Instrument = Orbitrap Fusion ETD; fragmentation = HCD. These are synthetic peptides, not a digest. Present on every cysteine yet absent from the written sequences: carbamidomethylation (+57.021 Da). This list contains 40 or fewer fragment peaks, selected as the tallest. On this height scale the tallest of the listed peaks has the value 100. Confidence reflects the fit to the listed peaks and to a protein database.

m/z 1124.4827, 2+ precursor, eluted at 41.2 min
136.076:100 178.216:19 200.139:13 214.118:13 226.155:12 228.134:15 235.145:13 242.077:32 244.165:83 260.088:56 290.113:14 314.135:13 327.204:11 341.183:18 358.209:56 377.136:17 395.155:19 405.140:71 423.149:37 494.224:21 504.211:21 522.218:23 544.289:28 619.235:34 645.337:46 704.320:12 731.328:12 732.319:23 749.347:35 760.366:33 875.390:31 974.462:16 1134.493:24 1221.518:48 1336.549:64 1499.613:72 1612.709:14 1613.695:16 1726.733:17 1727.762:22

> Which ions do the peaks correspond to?
244.165 y2, 358.209 y3, 544.289 y4, 645.337 y5, 760.366 y6, 875.390 y7, 974.462 y8, 1134.493 y9, 1221.518 y10, 1336.549 y11, 1499.613 y12, 1612.709 y13, 1726.733 y14, 260.088 b3, 423.149 b4, 522.218 b5, 749.347 b7, 226.155 y2-H2O, 341.183 y3-NH3, 242.077 b3-H2O, 405.140 b4-H2O, 504.211 b5-H2O, 619.235 b6-NH3, 731.328 b7-H2O, 732.319 b7-NH3, 395.155 a4, 494.224 a5, 200.139 int NL-CO, 214.118 int VN, 228.134 int NL, 327.204 int VNL, 136.076 Imm-Y, 1613.695 y13 isotope, 1727.762 y14 isotope

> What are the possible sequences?
DGSYVNLYDSCVDDTWNPK (confident, 99%)

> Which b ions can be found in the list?
b3, b4, b5 and b7.

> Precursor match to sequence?
Theory gives m/z 1124.4786; the error is then +3.7 ppm.

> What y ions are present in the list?
y2, y3, y4, y5, y6, y7, y8, y9, y10, y11, y12, y13 and y14.